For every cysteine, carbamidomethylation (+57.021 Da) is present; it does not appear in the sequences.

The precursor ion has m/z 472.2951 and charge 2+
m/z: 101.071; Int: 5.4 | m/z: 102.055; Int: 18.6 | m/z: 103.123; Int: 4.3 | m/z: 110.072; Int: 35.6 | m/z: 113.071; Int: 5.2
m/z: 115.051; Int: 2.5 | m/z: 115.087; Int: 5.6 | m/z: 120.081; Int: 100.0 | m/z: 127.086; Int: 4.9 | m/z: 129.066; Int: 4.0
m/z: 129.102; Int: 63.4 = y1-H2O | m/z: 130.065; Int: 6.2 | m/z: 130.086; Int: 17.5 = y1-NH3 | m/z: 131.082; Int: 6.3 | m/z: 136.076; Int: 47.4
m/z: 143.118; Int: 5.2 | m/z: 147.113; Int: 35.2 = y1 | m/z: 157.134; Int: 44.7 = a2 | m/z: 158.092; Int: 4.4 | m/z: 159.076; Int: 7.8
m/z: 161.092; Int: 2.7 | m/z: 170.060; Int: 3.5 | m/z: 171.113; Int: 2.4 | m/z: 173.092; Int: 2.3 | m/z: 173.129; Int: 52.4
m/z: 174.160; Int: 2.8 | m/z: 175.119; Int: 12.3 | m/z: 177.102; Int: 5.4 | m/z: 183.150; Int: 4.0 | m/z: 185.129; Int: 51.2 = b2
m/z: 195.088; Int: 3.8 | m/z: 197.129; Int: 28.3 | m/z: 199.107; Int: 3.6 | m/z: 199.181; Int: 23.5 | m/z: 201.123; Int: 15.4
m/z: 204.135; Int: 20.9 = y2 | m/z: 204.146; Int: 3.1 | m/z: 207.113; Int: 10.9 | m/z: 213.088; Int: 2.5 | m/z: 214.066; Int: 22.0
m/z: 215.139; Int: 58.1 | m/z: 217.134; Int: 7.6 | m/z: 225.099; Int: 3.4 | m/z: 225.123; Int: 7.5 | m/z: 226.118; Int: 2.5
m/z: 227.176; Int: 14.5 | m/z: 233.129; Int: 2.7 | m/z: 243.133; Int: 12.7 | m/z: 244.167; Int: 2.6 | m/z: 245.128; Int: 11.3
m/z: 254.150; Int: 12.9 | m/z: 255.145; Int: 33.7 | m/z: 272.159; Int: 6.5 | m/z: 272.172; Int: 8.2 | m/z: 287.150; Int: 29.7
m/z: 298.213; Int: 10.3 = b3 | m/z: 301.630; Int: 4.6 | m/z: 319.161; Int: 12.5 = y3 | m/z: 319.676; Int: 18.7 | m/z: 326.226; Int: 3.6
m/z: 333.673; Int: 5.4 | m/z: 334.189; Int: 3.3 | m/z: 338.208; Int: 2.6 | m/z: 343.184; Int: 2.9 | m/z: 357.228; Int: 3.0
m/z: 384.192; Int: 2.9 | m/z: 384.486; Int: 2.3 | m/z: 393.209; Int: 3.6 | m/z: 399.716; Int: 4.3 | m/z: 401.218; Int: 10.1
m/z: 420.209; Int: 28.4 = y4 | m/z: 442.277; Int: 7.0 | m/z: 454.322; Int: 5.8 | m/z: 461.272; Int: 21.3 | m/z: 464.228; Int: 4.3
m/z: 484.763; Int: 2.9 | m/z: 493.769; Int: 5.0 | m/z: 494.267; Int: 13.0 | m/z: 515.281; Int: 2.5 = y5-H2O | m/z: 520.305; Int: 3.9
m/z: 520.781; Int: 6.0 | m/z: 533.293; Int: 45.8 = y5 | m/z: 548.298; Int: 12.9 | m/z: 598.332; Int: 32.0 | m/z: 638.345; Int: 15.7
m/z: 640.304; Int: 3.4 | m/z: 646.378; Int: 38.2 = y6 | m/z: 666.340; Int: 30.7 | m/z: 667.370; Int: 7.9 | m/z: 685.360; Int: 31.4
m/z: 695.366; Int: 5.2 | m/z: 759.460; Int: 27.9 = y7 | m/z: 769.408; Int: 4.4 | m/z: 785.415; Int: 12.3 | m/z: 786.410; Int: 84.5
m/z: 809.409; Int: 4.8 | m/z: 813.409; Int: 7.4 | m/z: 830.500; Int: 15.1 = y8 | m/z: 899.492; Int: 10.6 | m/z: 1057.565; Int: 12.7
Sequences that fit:
1) IAIIITDGK: 99%
Modifications: none
Theoretical neutral mass: 942.5750 Da
Matched intensity: 28%
Cleavages seen: 8 of 8
Residues the ladder does not order: none

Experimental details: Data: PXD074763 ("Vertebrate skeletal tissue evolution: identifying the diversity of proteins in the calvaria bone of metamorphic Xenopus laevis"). Taxonomy: Xenopus laevis. Sample conditions: material: calvaria bone (frontoparietal); time: stage NF60 (metamorphic tadpole). Digestion was done with trypsin. Measured on Q Exactive HF-X. Where isotope peaks gave a fragment's charge, it was converted to its singly charged m/z.